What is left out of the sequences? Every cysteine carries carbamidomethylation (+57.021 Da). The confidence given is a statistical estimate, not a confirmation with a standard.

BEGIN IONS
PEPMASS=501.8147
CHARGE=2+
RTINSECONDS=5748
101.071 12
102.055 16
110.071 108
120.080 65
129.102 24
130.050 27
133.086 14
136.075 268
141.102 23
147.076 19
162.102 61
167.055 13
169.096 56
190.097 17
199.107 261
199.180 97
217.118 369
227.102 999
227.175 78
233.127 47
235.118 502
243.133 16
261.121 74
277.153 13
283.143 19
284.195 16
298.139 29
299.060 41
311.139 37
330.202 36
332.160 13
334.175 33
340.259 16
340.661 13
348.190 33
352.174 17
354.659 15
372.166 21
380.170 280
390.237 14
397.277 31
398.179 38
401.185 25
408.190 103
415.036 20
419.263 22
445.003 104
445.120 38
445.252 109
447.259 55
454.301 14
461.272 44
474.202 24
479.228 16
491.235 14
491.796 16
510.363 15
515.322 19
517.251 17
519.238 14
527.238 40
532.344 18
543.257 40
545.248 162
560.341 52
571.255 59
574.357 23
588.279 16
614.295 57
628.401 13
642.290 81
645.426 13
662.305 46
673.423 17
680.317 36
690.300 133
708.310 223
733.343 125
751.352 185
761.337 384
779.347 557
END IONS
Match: LLIYAVLPT
ID confidence: possible
Neutral mass: 1001.615 Da
Marked peaks: 217.118 [y2], 136.075 [imm. Y], 199.107 [y2-H2O], 199.180 [a2], 227.175 [b2], 330.202 [y3], 574.357 [b5], 673.423 [b6], 340.259 [b3], 102.055 [y1-H2O], 645.426 [a6]

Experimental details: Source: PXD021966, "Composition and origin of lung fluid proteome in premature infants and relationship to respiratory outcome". The sample was prepared from Homo sapiens. Sample conditions: material: blood plasma; clinical group: intubated premature infant with lung injury. Proteins were digested with trypsin. Instrument and fragmentation method: Q Exactive, HCD.